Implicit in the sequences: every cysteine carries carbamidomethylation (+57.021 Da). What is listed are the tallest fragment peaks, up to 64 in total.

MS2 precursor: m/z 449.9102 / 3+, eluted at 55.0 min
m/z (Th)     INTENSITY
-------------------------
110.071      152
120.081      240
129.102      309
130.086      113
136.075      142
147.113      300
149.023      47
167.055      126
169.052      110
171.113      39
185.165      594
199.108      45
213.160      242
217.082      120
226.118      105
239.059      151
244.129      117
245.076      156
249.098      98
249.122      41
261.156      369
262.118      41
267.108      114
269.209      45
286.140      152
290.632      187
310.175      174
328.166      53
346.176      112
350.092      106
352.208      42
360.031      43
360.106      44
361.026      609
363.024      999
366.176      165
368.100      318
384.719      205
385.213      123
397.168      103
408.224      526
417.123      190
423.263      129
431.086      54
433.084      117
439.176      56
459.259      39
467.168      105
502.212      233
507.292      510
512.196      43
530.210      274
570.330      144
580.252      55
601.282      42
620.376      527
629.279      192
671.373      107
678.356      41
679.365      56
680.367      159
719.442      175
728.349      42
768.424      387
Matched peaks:
| m/z | ion |
|---|---|
| 147.113 | y1 |
| 261.156 | y2 |
| 408.224 | y3 |
| 507.292 | y4 |
| 620.376 | y5 |
| 719.442 | y6 |
| 245.076 | b2 |
| 360.106 | b3 |
| 417.123 | b4 |
| 530.210 | b5 |
| 629.279 | b6 |
| 728.349 | b7 |
| 129.102 | y1-H2O |
| 130.086 | y1-NH3 |
| 244.129 | y2-NH3 |
| 512.196 | b5-H2O |
| 217.082 | a2 |
| 502.212 | a5 |
| 601.282 | a6 |
| 286.140 | internal DGL |
| 120.081 | imm(F) |
Candidate sequences:
#1 DEDGLVVLVFNK - 99%
Mods: none | Chemical formula: C61H98N14O20 | Explained intensity: 41% | Bonds covered: 10 of 11 | Species: Homo sapiens | Measured neutral mass: 1346.709 Da | Order not fixed by the main ion series: D1-E2

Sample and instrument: Taxonomy: Homo sapiens. The enzyme used for digestion was trypsin. Fragmentation mode: HCD.